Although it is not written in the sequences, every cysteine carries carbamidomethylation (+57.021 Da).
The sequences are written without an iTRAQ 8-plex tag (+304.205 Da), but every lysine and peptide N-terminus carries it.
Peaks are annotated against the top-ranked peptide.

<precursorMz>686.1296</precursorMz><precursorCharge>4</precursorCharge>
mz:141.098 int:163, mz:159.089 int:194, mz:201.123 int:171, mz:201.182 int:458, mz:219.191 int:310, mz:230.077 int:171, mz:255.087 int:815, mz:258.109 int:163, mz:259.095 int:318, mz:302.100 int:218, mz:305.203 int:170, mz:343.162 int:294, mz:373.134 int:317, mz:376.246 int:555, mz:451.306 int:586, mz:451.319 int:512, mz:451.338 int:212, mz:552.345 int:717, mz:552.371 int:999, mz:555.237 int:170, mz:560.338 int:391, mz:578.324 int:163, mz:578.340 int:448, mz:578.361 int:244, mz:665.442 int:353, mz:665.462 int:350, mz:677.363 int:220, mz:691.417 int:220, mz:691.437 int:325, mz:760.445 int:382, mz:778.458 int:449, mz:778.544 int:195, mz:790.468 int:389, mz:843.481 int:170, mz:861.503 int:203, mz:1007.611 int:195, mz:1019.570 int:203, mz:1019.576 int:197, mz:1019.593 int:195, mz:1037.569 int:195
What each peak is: 451.319 -> y1 +K, 552.371 -> y2 +T, 665.442 -> y3 +I, 778.544 -> y4 +L, 1007.611 -> y6 +ND, 376.246 -> b1 +A, 578.340 -> b3 +TT, 691.437 -> b4 +L, 778.458 -> b5 +S, 1037.569 -> b8 +TAS, 552.345 -> y7-NH3^2+, 560.338 -> b3-H2O, 760.445 -> b5-H2O, 861.503 -> b6-H2O, 1019.570 -> b8-H2O, 201.123 -> internal LS, 230.077 -> internal ND, 258.109 -> internal DAA, 302.100 -> internal DDA, 343.162 -> internal IND, 373.134 -> internal DDAA
ID: ATTLSTASIDDAAVINDLITK
Estimated confidence: 99%
Chemical formula: C105[13C]14H205N29[15N]2O41
Precursor mass error: -15.5 ppm
Share of listed intensity explained: 57%
Bonds covered: 10 of 20
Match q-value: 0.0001
Protein: E1 ubiquitin-activating enzyme (Ahy_A07g032472, A0A445C6Y4)
Protein positions: 947-967
Protein's organism: Arachis hypogaea
Neutral mass: 2740.489 Da
Stretches of unproven order: T6-S8, I9-I15, N16-D17

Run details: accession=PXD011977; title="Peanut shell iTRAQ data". Organism of origin: Arachis hypogaea. The sample: run type: fraction series; material: shell; extract: high-pH reversed-phase peptide fraction; itraq channels: mixed treatment conditions. For digestion, trypsin was used. Note that the instrument was TripleTOF 5600.